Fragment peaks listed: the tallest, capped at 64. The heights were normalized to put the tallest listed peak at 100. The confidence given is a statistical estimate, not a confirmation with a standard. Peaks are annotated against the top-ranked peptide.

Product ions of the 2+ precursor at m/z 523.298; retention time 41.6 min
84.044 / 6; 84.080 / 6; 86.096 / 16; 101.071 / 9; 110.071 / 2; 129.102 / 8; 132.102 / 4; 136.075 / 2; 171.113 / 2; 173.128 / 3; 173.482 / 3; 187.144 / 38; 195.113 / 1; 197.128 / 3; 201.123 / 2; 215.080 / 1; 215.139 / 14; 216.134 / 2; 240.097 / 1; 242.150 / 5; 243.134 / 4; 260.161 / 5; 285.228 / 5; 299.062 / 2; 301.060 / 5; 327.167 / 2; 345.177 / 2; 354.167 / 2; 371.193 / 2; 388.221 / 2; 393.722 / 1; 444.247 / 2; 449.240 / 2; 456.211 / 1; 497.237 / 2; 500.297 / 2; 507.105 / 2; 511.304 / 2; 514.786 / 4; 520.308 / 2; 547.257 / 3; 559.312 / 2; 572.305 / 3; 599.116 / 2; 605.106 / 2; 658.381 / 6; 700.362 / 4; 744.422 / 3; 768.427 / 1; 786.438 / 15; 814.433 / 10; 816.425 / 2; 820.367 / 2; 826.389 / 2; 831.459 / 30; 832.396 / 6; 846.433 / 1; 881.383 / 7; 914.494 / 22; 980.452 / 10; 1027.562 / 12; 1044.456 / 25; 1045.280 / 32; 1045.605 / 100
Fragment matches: 84.044 -> E-H2O immonium, 84.080 -> K-NH3 immonium, 86.096 -> L/I immonium, 101.071 -> Q immonium, 132.102 -> y1, 187.144 -> a2, 197.128 -> b2-H2O, 215.139 -> b2, 242.150 -> y2-H2O, 243.134 -> y2-NH3, 260.161 -> y2, 327.167 -> int SKE-H2O, 345.177 -> int SKE, 371.193 -> y3-NH3, 388.221 -> y3, 393.722 -> b7(2+), 444.247 -> int SKEV, 449.240 -> b8-NH3(2+), 514.786 -> precursor-NH3(2+), 559.312 -> b5, 658.381 -> b6, 744.422 -> y6, 768.427 -> b7-H2O, 786.438 -> b7, 814.433 -> y7-NH3, 831.459 -> y7, 914.494 -> b8
Proposed peptide: TLSKEVQQI
P(correct): 0.99
Modified residues: none
Formula: C45H80N12O16
Calculated mass: 1044.5815 Da
Explained intensity: 45%
Cleavages seen: 6 of 8
Residues whose order the peaks leave open: T1-L2, K4-E5

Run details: The sample material stems from Homo sapiens. The study characterises the HLA class I immunopeptidome of an Ewing sarcoma cell line expressing HLA-A*02:01 to find presented epitopes of the tumour-associated antigen LOXHD1. Cells were analysed before and after interferon gamma exposure, and the eluted peptides were fractionated into pools before LC-MS. Recorded for this sample: run type: fraction series; strain: SK-N-MC expressing HLA-A*02:01; material: cells; health: Ewing sarcoma; treatment: untreated; extract: HLA class I peptides (bb7.2 immunoprecipitation); fraction: 5. Peptides analyzed as is, no protease digest. The instrument in this experiment was Orbitrap Fusion.